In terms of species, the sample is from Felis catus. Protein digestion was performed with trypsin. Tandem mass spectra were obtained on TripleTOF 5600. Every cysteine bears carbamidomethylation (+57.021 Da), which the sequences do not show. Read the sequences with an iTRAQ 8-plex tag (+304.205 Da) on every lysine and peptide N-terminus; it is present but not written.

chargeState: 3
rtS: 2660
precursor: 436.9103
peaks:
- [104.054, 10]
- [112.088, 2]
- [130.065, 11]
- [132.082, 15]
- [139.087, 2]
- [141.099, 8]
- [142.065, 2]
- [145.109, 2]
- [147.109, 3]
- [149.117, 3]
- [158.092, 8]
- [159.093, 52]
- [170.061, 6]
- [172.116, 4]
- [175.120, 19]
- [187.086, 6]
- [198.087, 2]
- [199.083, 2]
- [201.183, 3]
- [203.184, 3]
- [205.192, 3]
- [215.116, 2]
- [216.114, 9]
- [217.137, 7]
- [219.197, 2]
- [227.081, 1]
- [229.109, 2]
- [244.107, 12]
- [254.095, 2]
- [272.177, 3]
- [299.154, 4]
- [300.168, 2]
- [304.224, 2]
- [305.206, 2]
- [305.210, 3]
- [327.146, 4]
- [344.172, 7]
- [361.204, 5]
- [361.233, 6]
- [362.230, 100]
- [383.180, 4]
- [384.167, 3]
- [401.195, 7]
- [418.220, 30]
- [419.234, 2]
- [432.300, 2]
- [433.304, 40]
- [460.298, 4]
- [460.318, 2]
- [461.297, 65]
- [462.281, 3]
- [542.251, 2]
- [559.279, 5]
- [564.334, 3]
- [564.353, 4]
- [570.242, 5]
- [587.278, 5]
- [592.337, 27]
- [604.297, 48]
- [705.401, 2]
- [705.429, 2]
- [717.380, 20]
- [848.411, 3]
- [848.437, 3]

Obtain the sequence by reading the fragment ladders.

With m/z 436.9103 and charge 3+, the precursor has a neutral mass of 1307.709 Da.

The y series is read from the C-terminus and starts from water plus a proton (19.018):
y1 175.120: +156.102 = R
y2 361.204: +186.084 = W
y3 418.220: +57.016 = G
y4 604.297: +186.077 = W
y5 717.380: +113.083 = L/I
y6 848.411: +131.031 = M
Whole peptide (MH+) minus the last y ion: 460.31 = a gap (could be R, or G + V, after taking off the terminal +304.21, in either order)

Beginning at a proton (1.007), read the b ions from the N-terminus:
b1 362.230: +361.223 = G with the terminal +304.21
b2 461.297: +99.067 = V
b3 592.337: +131.040 = M
b4 705.429: +113.092 = L/I

The sequence assigned to this spectrum is GVMLWGWR, and its computed mass is 1307.712 Da. These steps cannot tell L from I.

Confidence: very strong
Interpreted peaks: 175.120 = y1, 361.204 = y2, 418.220 = y3, 604.297 = y4, 717.380 = y5, 848.411 = y6, 362.230 = b1, 461.297 = b2, 592.337 = b3, 705.429 = b4, 158.092 = y1-17, 344.172 = y2-17, 401.195 = y3-17, 587.278 = y4-17, 433.304 = a2, 564.353 = a3, 216.114 = WG-28 internal, 244.107 = WG internal, 272.177 = LW-28 internal, 300.168 = LW internal, 104.054 = imm. M, 159.093 = imm. W, 305.210 = whole tag